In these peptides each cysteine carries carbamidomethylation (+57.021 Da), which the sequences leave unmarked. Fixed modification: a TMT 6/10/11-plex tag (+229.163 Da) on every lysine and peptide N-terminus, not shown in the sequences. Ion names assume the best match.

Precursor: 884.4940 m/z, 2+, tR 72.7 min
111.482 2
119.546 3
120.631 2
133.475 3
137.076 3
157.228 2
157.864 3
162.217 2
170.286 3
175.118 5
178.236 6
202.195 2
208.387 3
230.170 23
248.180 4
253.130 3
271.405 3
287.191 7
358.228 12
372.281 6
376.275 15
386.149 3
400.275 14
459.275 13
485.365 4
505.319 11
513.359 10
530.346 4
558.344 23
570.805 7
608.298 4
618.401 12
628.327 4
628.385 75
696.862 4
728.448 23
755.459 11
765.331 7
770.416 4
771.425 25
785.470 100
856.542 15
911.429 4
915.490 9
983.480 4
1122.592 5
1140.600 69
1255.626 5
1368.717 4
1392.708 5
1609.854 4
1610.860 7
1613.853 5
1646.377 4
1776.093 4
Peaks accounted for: y1 +K = 376.275 | y2 +E = 505.319 | y3 +L = 618.401 | y4 +H = 755.459 | y5 +C = 915.490 | y7 +PQ = 1140.600 | y7++ = 570.805 | y8 +D = 1255.626 | y9 +L = 1368.717 | b1 +G = 287.191 | b2 +L = 400.275 | b3 +L = 513.359 | b4 +D = 628.385 | b10 = 1392.708 | b10++ = 696.862 | y7-H2O = 1122.592 | a2 = 372.281 | a3 = 485.365 | internal-PQC = 386.149 | internal-PQCHLE = 765.331 | tag ion = 230.170
ID: GLLDPQCHLEK (99%)
Modified residues: only the fixed ones; Molecular formula: C72[13C]8H132N18[15N]2O22S; Precursor mass error: -1.2 ppm; Backbone bonds with an ion: 9 of 10; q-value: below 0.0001; Protein match: Ribonuclease inhibitor (RNH1, A0ABI7W5Q9); Protein positions: 174-184; Neutral mass: 1766.973 Da; Residues whose order the peaks leave open: P5-Q6

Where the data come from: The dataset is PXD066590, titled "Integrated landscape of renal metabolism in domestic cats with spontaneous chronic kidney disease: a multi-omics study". The sample was taken from Felis catus. Sample details: material: kidney cortex. Proteolysis: trypsin. Mass spectrometer used: Orbitrap Fusion Lumos.